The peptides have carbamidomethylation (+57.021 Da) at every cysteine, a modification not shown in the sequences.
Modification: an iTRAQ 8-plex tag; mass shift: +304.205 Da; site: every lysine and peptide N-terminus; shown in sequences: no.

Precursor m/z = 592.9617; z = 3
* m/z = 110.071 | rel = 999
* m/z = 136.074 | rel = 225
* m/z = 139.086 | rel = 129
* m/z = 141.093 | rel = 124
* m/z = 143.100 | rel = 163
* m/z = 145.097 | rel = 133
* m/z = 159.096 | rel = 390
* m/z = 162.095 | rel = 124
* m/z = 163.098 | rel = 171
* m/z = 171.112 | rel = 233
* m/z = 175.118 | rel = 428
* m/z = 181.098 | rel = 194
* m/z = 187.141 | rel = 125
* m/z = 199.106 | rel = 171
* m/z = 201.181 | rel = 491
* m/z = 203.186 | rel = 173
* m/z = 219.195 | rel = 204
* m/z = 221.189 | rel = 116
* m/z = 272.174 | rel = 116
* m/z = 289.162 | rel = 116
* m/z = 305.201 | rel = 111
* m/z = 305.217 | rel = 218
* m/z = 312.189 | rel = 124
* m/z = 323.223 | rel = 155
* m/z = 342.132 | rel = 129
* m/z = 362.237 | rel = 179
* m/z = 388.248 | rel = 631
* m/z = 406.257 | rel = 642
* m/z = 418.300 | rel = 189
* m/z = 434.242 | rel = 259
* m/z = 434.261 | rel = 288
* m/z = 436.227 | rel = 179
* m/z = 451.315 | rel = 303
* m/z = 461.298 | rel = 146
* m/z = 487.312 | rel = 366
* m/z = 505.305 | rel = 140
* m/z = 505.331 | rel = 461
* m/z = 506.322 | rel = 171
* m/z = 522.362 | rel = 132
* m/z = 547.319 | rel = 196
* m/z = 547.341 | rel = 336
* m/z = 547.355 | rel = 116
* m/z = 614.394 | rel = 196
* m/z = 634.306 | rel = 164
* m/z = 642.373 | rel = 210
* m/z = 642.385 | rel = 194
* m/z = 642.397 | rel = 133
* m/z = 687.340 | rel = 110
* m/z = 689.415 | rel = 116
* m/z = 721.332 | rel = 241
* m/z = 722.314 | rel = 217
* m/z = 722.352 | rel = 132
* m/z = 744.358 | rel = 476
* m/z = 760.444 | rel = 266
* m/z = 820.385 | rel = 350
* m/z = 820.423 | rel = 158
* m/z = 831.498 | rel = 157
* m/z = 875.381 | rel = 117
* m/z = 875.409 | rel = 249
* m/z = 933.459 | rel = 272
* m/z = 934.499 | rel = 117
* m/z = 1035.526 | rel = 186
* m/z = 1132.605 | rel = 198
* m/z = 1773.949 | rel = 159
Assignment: ELVGGAAMGGGHFGGR, 99%
PTMs: only the fixed ones
Elemental formula: C69[13C]7H121N24[15N]O22S
Calculated monoisotopic mass: 1775.9044 Da
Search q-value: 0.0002
Precursor neutral mass: 1775.863 Da
Assignments: 110.071: imm. H, 406.257: a1, 744.358: y8, 175.118: y1, 547.341: b2, 434.261: b1, 760.444: b5, 436.227: y4, 831.498: b6, 875.381: y9, 289.162: y3, 687.340: y7

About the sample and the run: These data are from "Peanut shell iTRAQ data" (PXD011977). The sample is from Arachis hypogaea. Experimental condition: run type: fraction series; material: shell; extract: high-pH reversed-phase peptide fraction; itraq channels: mixed treatment conditions. Cleavage enzyme: trypsin. The mass spectrometer used for acquisition was TripleTOF 5600.